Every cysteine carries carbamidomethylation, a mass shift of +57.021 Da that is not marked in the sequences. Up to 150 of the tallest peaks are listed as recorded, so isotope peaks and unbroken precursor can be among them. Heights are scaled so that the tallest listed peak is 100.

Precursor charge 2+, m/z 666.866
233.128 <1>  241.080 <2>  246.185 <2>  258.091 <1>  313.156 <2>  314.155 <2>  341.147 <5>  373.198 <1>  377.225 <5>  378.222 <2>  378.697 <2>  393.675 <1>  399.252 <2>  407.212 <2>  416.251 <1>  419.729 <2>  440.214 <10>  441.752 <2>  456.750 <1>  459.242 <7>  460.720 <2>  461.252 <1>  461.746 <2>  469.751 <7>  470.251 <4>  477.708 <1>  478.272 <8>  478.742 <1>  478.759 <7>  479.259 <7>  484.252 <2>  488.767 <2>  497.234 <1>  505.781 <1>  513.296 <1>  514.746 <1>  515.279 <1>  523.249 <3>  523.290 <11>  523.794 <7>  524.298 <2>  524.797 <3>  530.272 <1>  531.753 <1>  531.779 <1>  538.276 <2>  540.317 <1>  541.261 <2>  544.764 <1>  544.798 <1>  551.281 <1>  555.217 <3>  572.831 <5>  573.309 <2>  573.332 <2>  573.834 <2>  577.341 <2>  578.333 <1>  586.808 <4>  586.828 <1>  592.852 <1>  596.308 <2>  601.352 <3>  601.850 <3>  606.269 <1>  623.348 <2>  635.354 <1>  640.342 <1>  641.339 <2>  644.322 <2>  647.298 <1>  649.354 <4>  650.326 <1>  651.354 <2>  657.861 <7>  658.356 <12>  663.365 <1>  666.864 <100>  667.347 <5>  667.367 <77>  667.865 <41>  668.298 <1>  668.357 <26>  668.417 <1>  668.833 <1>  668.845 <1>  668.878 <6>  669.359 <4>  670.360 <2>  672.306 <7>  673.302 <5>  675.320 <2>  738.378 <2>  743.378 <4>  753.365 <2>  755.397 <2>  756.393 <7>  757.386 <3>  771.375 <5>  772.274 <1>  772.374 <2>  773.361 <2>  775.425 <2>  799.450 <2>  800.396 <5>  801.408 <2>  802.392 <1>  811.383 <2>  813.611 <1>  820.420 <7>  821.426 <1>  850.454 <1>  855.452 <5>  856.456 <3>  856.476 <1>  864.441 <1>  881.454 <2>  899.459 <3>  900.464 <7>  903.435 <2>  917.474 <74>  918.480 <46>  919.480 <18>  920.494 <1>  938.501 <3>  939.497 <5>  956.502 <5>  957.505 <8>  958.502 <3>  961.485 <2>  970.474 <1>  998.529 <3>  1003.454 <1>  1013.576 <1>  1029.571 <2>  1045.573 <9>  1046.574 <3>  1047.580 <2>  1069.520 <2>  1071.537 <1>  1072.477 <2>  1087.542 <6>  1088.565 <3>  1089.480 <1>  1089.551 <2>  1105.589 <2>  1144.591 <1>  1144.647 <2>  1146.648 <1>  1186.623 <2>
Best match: STVKPNEVTMVK
Confidence in the match: 99%
Also possible: none
Formula: C57H101N15O19S
Matched intensity: 71%
Bond coverage: 10 of 11
Neutral mass: 1331.717 Da
Fragment ions: y(2) 246.185, int. PNE 341.147, y(3) 377.225, b(7)++ 378.697, b(4) 416.251, int. PNEV 440.214, y(8)++ 459.242, y(4)-NH3 461.252, b(9)-H2O++ 469.751, b(9)-H2O++ M+1 470.251, y(4) 478.272, b(9)++ 478.759, b(9)++ M+1 479.259, b(5) 513.296, y(9)++ 523.290, y(9)++ M+1 523.794, y(9)++ M+2 524.298, int. PNEVT 541.261, y(10)++ 572.831, y(10)++ M+1 573.332, y(10)++ M+2 573.834, y(5) 577.341, y(11)++ 623.348, prec-H2O++ 657.861, prec-NH3++ 658.356, prec++ 666.864, prec++ M+1 667.367, prec++ M+2 667.865, int. PNEVTM 672.306, b(7)-H2O 738.378, b(7) 756.393, y(7) 820.420, y(7) M+1 821.426, b(8) 855.452, b(8) M+1 856.456, y(8)-H2O 899.459, y(8)-NH3 900.464, y(8) 917.474, y(8) M+1 918.480, y(8) M+2 919.480, b(9)-H2O 938.501, b(9)-NH3 939.497, b(9) 956.502, y(9) 1045.573, y(9) M+1 1046.574, y(9) M+2 1047.580, b(10)-H2O 1069.520, b(10) 1087.542, y(10) 1144.647, b(11) 1186.623

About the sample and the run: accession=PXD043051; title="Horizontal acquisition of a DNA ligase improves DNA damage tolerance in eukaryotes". Source species: Adineta vaga. Recorded for this sample: material: whole animal soluble protein extract. Digestion protease: trypsin. Mass spectrometer: timsTOF Pro.